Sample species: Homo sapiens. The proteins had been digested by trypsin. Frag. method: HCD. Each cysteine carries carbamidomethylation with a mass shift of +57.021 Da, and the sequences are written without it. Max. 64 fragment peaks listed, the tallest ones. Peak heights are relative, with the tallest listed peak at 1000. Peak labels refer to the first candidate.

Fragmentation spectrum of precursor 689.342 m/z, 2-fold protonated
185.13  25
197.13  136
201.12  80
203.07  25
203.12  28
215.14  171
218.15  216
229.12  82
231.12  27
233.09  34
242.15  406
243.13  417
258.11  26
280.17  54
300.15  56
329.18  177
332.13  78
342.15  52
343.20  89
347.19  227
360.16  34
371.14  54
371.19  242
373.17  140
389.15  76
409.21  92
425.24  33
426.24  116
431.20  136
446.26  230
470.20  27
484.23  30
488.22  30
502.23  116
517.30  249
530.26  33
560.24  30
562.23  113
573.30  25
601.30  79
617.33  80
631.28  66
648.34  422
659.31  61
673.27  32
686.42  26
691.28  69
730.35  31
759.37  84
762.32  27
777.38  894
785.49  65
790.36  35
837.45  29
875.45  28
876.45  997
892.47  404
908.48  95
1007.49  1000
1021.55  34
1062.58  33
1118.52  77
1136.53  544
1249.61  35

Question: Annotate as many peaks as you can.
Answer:
* 185.13 = internal-AL
* 201.12 = y(2)-NH3
* 203.12 = internal-MV-CO
* 215.14 = internal-LE-CO
* 218.15 = y(2)
* 229.12 = internal-VQ[+0.9840]
* 231.12 = internal-MV
* 242.15 = b(3)
* 243.13 = internal-LE
* 300.15 = internal-AVE
* 329.18 = y(3)-H2O
* 332.13 = internal-Q[+0.9840]MA
* 342.15 = internal-EMV-H2O
* 343.20 = a(4)
* 347.19 = y(3)
* 360.16 = internal-EMV
* 371.19 = b(4)
* 431.20 = internal-VQ[+0.9840]MA
* 446.26 = y(4)
* 484.23 = b(5)-H2O
* 502.23 = b(5)
* 517.30 = y(5)
* 573.30 = a(6)
* 601.30 = b(6)
* 648.34 = y(6)
* 730.35 = b(7)
* 759.37 = y(7)-H2O
* 777.38 = y(7)
* 876.45 = y(8)
* 1007.49 = y(9)
* 1118.52 = y(10)-H2O
* 1136.53 = y(10)
* 1249.61 = y(11)

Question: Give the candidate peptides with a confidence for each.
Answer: GALEMVQ[+0.9840]MAVEAK
Reliability: 0.99
Could also be: n/a

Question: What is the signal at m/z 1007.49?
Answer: What appears at m/z 1007.49 is y(9), namely the last 9 residues (MVQMAVEAK), charge 1+.

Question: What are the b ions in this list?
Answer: b3, b4, b5, b6 and b7.

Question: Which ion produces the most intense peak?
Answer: The identity of the m/z 1007.49 peak is y(9): the last 9 residues (MVQMAVEAK), charge 1+.